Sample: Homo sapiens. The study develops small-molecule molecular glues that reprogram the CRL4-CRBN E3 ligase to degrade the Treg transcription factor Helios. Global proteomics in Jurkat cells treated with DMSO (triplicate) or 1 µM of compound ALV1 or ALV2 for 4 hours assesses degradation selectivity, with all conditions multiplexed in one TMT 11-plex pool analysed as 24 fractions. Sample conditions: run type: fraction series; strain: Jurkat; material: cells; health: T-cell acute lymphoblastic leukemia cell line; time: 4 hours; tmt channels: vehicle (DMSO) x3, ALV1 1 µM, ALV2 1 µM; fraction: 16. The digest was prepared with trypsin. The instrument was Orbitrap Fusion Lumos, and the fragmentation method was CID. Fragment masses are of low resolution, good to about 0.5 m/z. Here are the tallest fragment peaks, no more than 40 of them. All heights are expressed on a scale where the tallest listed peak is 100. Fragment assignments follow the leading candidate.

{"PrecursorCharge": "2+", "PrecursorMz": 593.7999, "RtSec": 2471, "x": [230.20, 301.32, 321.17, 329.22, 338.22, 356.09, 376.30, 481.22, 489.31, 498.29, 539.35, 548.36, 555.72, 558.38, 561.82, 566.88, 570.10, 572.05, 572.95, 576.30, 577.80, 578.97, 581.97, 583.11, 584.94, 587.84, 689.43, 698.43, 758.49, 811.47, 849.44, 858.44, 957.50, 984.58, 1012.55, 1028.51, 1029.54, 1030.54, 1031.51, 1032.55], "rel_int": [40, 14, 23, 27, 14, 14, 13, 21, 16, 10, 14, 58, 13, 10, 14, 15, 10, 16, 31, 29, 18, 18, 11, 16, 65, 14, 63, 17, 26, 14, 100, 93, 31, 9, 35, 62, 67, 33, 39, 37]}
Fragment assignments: {"y2": 338.22, "y3": 498.29, "y5": 698.43, "y6": 858.44, "b1": 329.22, "b2": 489.31, "b3": 576.30, "b4": 689.43, "b5": 849.44, "b6": 1012.55, "y2-17": 321.17, "y3-17": 481.22, "b3-18": 558.38, "a1": 301.32, "a3": 548.36, "p-18^2": 584.94}
Leading candidate: (+229.16)-VC(+57.02)SLC(+57.02)YR (confidence 0.99)
Calculated mass: 1185.5837 Da; Precursor mass error: +1.3 ppm; Intensity explained: 51%; Source protein: Pleckstrin homology domain-containing family F member 1 (PLEKHF1, Q96S99); Residues: 203-209; Residues the ladder does not order: none